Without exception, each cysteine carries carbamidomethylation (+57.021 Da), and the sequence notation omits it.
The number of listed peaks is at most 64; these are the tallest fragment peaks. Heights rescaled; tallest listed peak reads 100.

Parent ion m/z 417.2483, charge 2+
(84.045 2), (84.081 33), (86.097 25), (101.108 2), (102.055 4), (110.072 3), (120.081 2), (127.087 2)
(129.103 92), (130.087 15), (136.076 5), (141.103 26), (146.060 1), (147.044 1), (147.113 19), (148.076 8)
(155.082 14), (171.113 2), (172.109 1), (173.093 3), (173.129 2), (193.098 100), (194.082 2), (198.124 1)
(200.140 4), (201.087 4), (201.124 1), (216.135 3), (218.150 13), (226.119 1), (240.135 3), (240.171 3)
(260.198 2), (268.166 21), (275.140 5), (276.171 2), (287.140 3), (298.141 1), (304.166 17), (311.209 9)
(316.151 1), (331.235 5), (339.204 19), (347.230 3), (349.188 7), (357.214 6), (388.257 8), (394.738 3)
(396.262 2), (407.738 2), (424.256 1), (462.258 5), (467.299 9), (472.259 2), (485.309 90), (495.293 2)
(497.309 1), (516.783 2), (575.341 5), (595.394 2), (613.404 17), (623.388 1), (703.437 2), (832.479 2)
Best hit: KVSGLKW[Oxidation]
Assignment confidence: 95%
Other contenders: nothing close
Mods: oxidation on W7; Calculated mass: 832.4807 Da; Precursor mass error: +1.6 ppm; Observed mass: 832.482 Da; Order not fixed by the main ion series: K1-G4
Peak labels:
(84.045 2) [?], (84.081 33) [immonium K-NH3], (86.097 25) [immonium L/I], (101.108 2) [a1], (102.055 4) [?], (110.072 3) [?], (120.081 2) [?], (127.087 2) [?]
(129.103 92) [?], (130.087 15) [?], (136.076 5) [?], (141.103 26) [?], (146.060 1) [?], (147.044 1) [?], (147.113 19) [?], (148.076 8) [?]
(155.082 14) [?], (171.113 2) [?], (172.109 1) [?], (173.093 3) [?], (173.129 2) [?], (193.098 100) [?], (194.082 2) [?], (198.124 1) [?]
(200.140 4) [?], (201.087 4) [?], (201.124 1) [?], (216.135 3) [?], (218.150 13) [?], (226.119 1) [?], (240.135 3) [?], (240.171 3) [?]
(260.198 2) [?], (268.166 21) [?], (275.140 5) [?], (276.171 2) [?], (287.140 3) [?], (298.141 1) [?], (304.166 17) [?], (311.209 9) [?]
(316.151 1) [?], (331.235 5) [?], (339.204 19) [?], (347.230 3) [?], (349.188 7) [y2], (357.214 6) [VSGL internal], (388.257 8) [?], (394.738 3) [?]
(396.262 2) [?], (407.738 2) [?], (424.256 1) [?], (462.258 5) [y3], (467.299 9) [b5-H2O], (472.259 2) [?], (485.309 90) [b5], (495.293 2) [?]
(497.309 1) [?], (516.783 2) [?], (575.341 5) [?], (595.394 2) [b6-H2O], (613.404 17) [b6], (623.388 1) [?], (703.437 2) [?], (832.479 2) [?]

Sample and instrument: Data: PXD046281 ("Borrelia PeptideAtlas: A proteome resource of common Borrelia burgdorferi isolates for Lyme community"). The sample was sourced from Borreliella burgdorferi. The sample: run type: fraction series; strain: B31-5A4; extract: total proteome, high pH reversed-phase fractionation; fraction: fraction 8.